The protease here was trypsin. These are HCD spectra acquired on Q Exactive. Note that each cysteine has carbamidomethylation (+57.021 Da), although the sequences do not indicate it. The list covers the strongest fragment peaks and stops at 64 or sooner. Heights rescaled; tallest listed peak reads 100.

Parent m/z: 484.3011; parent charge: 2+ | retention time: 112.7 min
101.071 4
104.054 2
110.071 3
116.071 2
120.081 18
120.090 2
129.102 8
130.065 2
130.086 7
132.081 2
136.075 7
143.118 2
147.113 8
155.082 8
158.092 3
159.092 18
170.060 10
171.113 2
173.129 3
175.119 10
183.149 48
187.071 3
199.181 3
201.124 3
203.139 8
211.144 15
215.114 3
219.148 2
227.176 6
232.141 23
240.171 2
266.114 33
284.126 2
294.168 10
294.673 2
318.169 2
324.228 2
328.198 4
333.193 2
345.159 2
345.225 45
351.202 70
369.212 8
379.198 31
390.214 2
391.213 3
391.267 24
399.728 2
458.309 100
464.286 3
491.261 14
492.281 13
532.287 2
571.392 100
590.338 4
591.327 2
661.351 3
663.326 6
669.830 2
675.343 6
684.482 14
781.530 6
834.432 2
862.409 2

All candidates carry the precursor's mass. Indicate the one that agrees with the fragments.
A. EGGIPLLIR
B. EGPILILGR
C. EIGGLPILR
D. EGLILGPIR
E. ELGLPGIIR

Answer: B, EGPILILGR.

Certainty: 99%
Identified fragments:
  175.119 y1
  232.141 y2
  345.225 y3
  458.309 y4
  571.392 y5
  684.482 y6
  781.530 y7
  391.267 y7^2
  187.071 b2
  284.126 b3
  158.092 y1-NH3
  215.114 y2-NH3
  328.198 y3-NH3
  266.114 b3-H2O
  379.198 b4-H2O
  492.281 b5-H2O
  143.118 internal LG-CO
  155.082 internal GP
  171.113 internal LG
  183.149 internal PI-CO
  199.181 internal IL-CO
  211.144 internal PI
  227.176 internal IL
  324.228 internal PIL